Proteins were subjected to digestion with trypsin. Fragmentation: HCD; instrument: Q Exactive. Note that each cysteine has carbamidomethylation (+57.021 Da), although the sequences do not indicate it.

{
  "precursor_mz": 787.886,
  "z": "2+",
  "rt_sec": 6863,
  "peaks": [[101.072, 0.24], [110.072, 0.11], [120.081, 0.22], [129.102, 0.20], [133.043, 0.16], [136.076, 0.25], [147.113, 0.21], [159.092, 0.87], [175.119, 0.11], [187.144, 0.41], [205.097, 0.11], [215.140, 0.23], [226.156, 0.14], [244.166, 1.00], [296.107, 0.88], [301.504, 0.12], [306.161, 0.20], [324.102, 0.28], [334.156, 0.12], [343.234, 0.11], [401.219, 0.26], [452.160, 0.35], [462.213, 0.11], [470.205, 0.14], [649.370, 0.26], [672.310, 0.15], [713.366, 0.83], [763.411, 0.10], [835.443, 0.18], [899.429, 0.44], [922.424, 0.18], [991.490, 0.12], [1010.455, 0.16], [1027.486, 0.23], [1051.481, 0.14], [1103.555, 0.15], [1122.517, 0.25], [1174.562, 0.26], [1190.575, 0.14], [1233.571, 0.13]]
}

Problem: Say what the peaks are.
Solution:
* 101.072 = imm(Q)
* 120.081 = imm(F)
* 129.102 = y1-H2O
* 147.113 = y1
* 159.092 = imm(W)
* 187.144 = a2
* 215.140 = b2
* 226.156 = y2-H2O
* 244.166 = y2
* 306.161 = internal-WF-CO
* 334.156 = internal-WF
* 401.219 = b3
* 462.213 = internal-WFQ
* 470.205 = internal-PGPM[+15.9949]A
* 649.370 = y7-CH4SO
* 672.310 = y12-NH3^2
* 713.366 = y7
* 899.429 = y9
* 1010.455 = y10-NH3
* 1027.486 = y10
* 1174.562 = y11

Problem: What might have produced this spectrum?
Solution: TIWFQGEPGPM[+15.9949]APK, 0.99

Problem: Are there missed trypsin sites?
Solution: No.

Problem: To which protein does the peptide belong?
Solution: Nei like DNA glycosylase 1 (NEIL1, A0A8V0ZC51, Gallus gallus), residues 302 to 315; the same sequence is also encoded elsewhere (other genes: 1).